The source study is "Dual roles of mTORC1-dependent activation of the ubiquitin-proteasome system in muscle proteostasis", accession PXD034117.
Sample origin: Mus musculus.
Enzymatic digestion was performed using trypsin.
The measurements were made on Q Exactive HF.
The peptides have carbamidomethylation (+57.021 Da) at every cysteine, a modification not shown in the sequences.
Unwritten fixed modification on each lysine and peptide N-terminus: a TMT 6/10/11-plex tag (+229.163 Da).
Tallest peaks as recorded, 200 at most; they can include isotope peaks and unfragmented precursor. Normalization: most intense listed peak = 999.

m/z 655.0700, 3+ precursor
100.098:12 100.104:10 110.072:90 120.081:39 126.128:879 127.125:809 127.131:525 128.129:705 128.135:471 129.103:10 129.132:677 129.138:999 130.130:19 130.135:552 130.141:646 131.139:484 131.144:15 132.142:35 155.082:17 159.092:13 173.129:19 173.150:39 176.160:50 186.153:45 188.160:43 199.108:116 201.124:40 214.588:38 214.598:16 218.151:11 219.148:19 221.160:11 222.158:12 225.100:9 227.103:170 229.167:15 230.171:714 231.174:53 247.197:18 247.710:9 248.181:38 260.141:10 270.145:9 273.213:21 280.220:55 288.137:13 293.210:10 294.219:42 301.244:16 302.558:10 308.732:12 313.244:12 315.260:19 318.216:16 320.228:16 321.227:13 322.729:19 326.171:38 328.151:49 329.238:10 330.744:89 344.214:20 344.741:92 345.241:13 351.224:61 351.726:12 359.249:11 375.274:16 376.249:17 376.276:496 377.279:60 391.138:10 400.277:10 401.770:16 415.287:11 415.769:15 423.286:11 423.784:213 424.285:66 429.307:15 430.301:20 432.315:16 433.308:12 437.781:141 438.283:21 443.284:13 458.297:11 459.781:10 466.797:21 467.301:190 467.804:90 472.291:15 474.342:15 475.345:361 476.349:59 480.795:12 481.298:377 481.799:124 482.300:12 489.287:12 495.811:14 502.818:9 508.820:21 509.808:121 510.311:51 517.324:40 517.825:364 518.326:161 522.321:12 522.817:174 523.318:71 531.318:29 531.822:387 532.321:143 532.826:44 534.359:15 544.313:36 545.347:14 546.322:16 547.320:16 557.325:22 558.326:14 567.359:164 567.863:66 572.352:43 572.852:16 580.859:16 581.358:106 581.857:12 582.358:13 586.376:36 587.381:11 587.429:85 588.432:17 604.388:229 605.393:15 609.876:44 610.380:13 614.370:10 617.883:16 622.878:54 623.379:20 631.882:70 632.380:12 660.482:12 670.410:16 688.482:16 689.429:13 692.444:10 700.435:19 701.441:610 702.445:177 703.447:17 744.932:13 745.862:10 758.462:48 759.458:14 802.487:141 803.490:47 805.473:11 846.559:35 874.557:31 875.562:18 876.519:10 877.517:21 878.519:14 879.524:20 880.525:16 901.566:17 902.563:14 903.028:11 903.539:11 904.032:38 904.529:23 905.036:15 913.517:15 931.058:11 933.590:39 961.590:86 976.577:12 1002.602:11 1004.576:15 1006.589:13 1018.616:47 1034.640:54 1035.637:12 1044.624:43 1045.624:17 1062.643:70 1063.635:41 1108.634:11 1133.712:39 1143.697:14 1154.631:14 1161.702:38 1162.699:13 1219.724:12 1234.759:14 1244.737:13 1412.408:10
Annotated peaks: 126.128 is reporter; 127.125 is reporter; 127.131 is reporter; 128.129 is reporter; 128.135 is reporter; 129.132 is reporter; 129.138 is reporter; 130.130 is reporter; 130.135 is reporter; 130.141 is reporter; 131.139 is reporter; 131.144 is reporter; 132.142 is reporter+i; 159.092 is imm. W; 173.129 is TV-CO internal; 199.108 is TP internal; 201.124 is TV internal; 227.103 is PE internal; 230.171 is tag ion; 231.174 is tag ion+i; 260.141 is TW-CO internal; 288.137 is TW internal; 294.219 is b1^2; 326.171 is PEV internal; 328.151 is TPE internal; 344.741 is b2^2; 345.241 is b2^2+i; 351.224 is y4^2; 351.726 is y4^2+i; 359.249 is y1-NH3; 376.276 is y1; 377.279 is y1+i; 437.781 is b3^2; 438.283 is b3^2+i; 472.291 is b4-H2O^2; 475.345 is y2; 476.349 is y2+i; 481.298 is b4^2; 481.799 is b4^2+i; 482.300 is b4^2+2i; 522.817 is b5-H2O^2; 523.318 is b5-H2O^2+i; 531.822 is b5^2; 532.321 is b5^2+i; 532.826 is b5^2+2i; 572.352 is b6-H2O^2; 572.852 is b6-H2O^2+i; 581.358 is b6^2; 581.857 is b6^2+i; 582.358 is b6^2+2i; 586.376 is y3-H2O; 587.381 is y3-H2O+i; 587.429 is b1; 588.432 is b1+i; 604.388 is y3; 605.393 is y3+i; 622.878 is b7-H2O^2; 623.379 is b7-H2O^2+i; 631.882 is b7^2; 632.380 is b7^2+i; 660.482 is a2; 688.482 is b2; 701.441 is y4; 702.445 is y4+i; 703.447 is y4+2i; 744.932 is b9^2; 802.487 is y5; 803.490 is y5+i; 846.559 is a3; 874.557 is b3; 875.562 is b3+i; 901.566 is y6; 902.563 is y6+i; 933.590 is a4; 961.590 is b4; 1002.602 is y7; 1034.640 is a5; 1035.637 is a5+i; 1044.624 is b5-H2O; 1045.624 is b5-H2O+i; 1062.643 is b5; 1133.712 is a6; 1143.697 is b6-H2O; 1161.702 is b6; 1162.699 is b6+i; 1244.737 is b7-H2O
Hits:
1. KTWSTVTPEVK, probability 99%
Modified residues: only the fixed ones
Precursor mass error: +6.3 ppm
Intensity explained: 79%
Species: Mus musculus
Neutral mass: 1962.188 Da
Residues the ladder does not order: none